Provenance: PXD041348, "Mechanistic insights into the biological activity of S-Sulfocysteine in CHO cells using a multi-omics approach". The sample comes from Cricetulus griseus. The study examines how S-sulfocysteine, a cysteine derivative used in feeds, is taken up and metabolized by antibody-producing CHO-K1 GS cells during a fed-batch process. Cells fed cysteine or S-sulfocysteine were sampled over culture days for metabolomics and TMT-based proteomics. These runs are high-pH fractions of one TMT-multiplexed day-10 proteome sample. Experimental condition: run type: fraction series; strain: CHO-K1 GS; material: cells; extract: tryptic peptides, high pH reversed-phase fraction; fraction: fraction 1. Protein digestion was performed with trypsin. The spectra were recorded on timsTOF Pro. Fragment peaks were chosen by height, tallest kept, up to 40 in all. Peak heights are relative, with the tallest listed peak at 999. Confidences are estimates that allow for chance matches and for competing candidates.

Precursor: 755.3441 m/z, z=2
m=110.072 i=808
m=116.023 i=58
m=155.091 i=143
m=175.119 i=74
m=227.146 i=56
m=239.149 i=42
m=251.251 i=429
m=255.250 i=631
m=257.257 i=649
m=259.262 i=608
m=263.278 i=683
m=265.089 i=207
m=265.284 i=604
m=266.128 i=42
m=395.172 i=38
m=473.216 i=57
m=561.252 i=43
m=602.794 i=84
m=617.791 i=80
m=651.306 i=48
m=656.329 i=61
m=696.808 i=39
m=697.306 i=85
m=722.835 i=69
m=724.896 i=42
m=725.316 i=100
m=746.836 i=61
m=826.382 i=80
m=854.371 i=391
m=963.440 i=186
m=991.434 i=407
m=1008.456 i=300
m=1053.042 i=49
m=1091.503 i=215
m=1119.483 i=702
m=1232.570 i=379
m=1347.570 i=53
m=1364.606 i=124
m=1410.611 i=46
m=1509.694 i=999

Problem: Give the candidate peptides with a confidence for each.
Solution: [TMTpro]-MC[Carbamidomethyl]EEHQLC[Carbamidomethyl]V
Confidence: 0.98

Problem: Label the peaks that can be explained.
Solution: 656.329 = y5, 725.316 = b3, 854.371 = b4, 991.434 = b5, 1119.483 = b6, 1232.570 = b7, 696.808 = b8^2, 963.440 = a5, 746.836 = p-NH3^2, 110.072 = H immonium